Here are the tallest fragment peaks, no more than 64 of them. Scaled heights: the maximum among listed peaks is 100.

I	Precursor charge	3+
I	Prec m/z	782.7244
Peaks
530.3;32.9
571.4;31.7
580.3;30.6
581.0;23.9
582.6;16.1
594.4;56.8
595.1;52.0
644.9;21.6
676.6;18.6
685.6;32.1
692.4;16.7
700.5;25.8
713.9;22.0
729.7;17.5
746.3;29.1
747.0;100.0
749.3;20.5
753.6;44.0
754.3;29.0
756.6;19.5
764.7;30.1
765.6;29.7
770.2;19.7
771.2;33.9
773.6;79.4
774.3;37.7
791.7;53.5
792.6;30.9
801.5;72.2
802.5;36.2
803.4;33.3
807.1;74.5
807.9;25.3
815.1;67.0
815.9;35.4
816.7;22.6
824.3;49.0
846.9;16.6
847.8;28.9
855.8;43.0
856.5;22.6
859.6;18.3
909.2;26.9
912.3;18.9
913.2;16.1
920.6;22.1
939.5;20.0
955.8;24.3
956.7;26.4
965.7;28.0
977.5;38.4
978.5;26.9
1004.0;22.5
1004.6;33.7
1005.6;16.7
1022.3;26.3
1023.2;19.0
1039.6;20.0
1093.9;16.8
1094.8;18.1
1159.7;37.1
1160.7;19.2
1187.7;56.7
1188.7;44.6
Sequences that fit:
1. GREPLFTPC[+57.0215]TPLGC[+57.0215]MVLLER | confident
Modified residues: carbamidomethylation on C9 and carbamidomethylation on C14 | Calculated monoisotopic mass: 2345.1694 Da | Precursor error: -7.7 ppm | Source protein: Uncharacterized protein (CHLRE_17g698450v5, A0A2K3CNR2) | Protein positions: 159-178
Interpreted peaks: 773.6: y13++ | 801.5: b7 | 594.4: y10++ | 1187.7: y10 | 824.3: y14++ | 1188.7: y10 M+1 | 977.5: y8 | 1159.7: b10 | 802.5: b7 M+1 | 530.3: y4 | 685.6: b12++ | 580.3: b10++ | 965.7: b17++ | 909.2: b16++ | 978.5: y8 M+1 | 956.7: b17-H2O++ | 1022.3: b18++ | 700.5: b6 | 920.6: y7 | 713.9: b13++ | 644.9: y11++ | 1160.7: b10 M+1 | 676.6: b12-H2O++ | 859.6: b15++

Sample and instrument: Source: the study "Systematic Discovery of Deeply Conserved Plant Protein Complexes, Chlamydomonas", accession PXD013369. The sample material stems from Chlamydomonas reinhardtii. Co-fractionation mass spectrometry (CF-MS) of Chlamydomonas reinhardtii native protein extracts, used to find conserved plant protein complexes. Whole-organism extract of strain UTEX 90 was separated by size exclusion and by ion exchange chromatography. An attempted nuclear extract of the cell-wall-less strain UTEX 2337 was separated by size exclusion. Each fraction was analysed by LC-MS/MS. Conditions of this sample: run type: fraction series; strain: UTEX 2337 (cell wall-less); material: whole cells; extract: nuclear extract (CelLytic PN kit); method: size exclusion fractionation (BioSep-SEC-s4000), Orbitrap Fusion; fraction: 34. Proteolytic enzyme: trypsin. Fragments were measured at unit resolution, so match them within 0.5 m/z.